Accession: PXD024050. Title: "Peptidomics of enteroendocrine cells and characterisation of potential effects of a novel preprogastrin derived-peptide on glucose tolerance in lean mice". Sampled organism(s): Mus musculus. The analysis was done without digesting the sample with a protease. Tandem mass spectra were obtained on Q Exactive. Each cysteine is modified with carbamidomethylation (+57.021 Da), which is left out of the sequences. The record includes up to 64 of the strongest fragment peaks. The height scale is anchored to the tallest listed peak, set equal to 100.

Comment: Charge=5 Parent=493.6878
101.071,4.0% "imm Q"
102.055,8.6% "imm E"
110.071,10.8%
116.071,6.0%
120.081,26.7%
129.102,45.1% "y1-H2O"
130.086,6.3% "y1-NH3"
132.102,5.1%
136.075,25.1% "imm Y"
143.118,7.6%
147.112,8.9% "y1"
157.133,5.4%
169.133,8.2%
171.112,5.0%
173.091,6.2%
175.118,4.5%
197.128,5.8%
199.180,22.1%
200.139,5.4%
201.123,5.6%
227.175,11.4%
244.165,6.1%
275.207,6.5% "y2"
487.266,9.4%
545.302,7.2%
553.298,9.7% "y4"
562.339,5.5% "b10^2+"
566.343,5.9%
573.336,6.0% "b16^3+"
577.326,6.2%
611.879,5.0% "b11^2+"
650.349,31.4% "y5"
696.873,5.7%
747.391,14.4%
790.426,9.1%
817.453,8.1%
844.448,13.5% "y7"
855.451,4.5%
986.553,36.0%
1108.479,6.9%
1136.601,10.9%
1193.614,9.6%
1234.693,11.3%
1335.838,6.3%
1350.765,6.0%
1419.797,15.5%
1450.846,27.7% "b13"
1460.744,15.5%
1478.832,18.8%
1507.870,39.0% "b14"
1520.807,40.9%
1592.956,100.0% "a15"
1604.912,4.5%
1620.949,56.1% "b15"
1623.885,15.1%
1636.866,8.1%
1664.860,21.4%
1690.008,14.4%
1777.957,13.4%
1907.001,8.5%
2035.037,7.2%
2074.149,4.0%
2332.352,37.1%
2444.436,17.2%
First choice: RGQAALERLKVLDGIPPPYDKK, probability 0.99
Modifications: none
Chemical formula: C111H186N32O31
Error: +2.6 ppm
Cleavages seen: 10 of 21
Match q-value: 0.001
Order not shown by the fragments: R1-K10, L12-D13, Y19-D20